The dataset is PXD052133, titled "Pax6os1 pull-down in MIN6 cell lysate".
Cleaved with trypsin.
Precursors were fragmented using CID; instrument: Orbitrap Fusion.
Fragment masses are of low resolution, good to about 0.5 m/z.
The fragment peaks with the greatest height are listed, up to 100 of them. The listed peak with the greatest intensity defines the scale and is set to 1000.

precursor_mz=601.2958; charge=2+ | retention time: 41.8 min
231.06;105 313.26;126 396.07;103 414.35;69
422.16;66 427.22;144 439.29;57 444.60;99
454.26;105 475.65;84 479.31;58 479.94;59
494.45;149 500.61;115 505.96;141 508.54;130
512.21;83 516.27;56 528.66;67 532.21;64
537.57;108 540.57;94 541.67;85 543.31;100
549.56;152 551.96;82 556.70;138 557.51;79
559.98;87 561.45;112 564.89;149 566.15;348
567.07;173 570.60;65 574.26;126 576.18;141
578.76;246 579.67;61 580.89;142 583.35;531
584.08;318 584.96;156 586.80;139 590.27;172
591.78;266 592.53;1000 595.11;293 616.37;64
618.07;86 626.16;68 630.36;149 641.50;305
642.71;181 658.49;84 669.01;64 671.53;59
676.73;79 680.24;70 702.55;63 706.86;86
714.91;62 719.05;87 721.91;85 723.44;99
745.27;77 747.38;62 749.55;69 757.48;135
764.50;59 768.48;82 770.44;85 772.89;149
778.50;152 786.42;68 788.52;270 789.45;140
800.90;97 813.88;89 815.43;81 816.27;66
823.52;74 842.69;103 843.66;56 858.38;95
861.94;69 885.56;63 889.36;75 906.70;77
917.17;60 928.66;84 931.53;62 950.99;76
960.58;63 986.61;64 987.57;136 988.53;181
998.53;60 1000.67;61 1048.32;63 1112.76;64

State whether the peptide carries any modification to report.
Yes, this peptide has a heavy SILAC label on R11.

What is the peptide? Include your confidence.
VDAQFGGVDQR[+10.0083] (high, 99%)

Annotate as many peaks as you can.
* 313.26 = y2
* 414.35 = b4
* 494.45 = y9(2+)
* 543.31 = b5-H2O
* 551.96 = y10(2+)
* 561.45 = b5
* 584.08 = y5
* 584.96 = y5 M+1
* 592.53 = precursor-H2O(2+)
* 641.50 = y6
* 757.48 = b8-NH3
* 770.44 = y7-H2O
* 788.52 = y7
* 789.45 = y7 M+1
* 889.36 = b9
* 987.57 = y9
* 1000.67 = b10-NH3

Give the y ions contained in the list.
y2, y5, y6, y7, y9 and y10.

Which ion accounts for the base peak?
m/z 592.53 is precursor-H2O(2+): the whole peptide after loss of water.

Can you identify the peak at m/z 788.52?
The annotation at m/z 788.52 is y7, which stands for the last 7 residues (FGGVDQR), charge 1+.